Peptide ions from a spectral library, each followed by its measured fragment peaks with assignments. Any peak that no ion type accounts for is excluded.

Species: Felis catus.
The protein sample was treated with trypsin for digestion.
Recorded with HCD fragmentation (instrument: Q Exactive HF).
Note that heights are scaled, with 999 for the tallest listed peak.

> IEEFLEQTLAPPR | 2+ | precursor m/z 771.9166
112.087 40 immonium R-NH3
120.081 237 immonium F
158.093 38 y1-NH3
169.097 59 int AP
175.119 447 y1
215.139 474 a2
233.165 77 int FL-CO
241.081 71 int EE-H2O
243.134 629 b2
249.123 86 int EF-CO
255.146 59 y2-NH3
258.108 67 int EQ
259.092 211 int EE
261.160 68 int FL
272.171 113 y2
277.118 108 int EF
282.180 109 int LAP
351.213 77 y3-H2O
352.198 273 y3-NH3
369.224 999 y3
371.192 41 int LEQ
372.177 278 b3
388.150 96 int EEF-H2O
390.203 83 int EFL
406.161 120 int EEF
440.262 320 y4
491.249 56 a4
501.231 48 b4-H2O
519.245 85 b4
553.348 122 y5
654.395 206 y6
764.438 47 y7-H2O
765.425 45 y7-NH3
782.454 327 y7
893.479 49 y8-H2O
911.495 438 y8
1024.579 322 y9
1171.652 171 y10
1300.688 188 y11
Chance of being right: 99%

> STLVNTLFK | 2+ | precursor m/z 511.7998
72.082 298 immonium V
74.061 32 immonium T
84.081 68 immonium K-NH3
86.097 999 immonium L/I
120.081 119 immonium F
129.103 99 y1-H2O
130.087 67 y1-NH3
147.113 133 y1
161.092 279 a2
171.076 92 b2-H2O
185.165 119 int LV-CO
187.143 102 int TL-CO
189.087 172 b2
197.128 25 int TL-H2O
198.087 31 int NT-H2O
213.160 56 int LV
214.119 53 int VN
215.138 28 int TL
216.099 28 int NT
284.161 120 b3-H2O
294.181 171 y2
297.156 60 int VNT-H2O
311.173 24 int NTL-H2O
315.166 72 int VNT
329.183 53 int NTL
407.268 60 y3
428.249 61 int TLVN
508.311 24 y4
622.357 171 y5
721.431 180 y6
834.507 90 y7
Chance of being right: 99%

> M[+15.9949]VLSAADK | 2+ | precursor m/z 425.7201
60.045 26 immonium S
72.082 252 immonium V
84.081 999 immonium K-NH3
86.097 475 immonium L/I
88.040 27 immonium D
129.102 743 y1-H2O
130.086 254 y1-NH3
147.113 460 y1
183.112 29 b2-CH4SO
219.117 566 a2
247.111 103 b2
262.140 191 y2
333.175 131 y3
360.193 44 b3
393.721 149 prec-CH4SO++
404.212 50 y4
491.244 217 y5
604.332 197 y6
Chance of being right: 99%

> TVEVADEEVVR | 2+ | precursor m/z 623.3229
102.055 50 immonium E
158.093 20 y1-NH3
173.129 999 a2
175.119 173 y1
183.113 96 b2-H2O
187.071 41 int AD
201.123 430 b2
211.107 25 int VE-H2O
229.118 59 int VE
241.082 22 int EE-H2O
257.161 21 y2-NH3
259.093 19 int EE
274.187 30 y2
298.104 20 int ADE-H2O
312.157 16 b3-H2O
316.114 25 int ADE
330.166 140 b3
373.256 49 y3
374.120 21 int DEE
445.156 16 int ADEE
502.298 62 y4
631.341 164 y5
746.369 113 y6
817.406 217 y7
916.475 154 y8
1027.510 49 y9-H2O
1045.516 252 y9
Chance of being right: 99%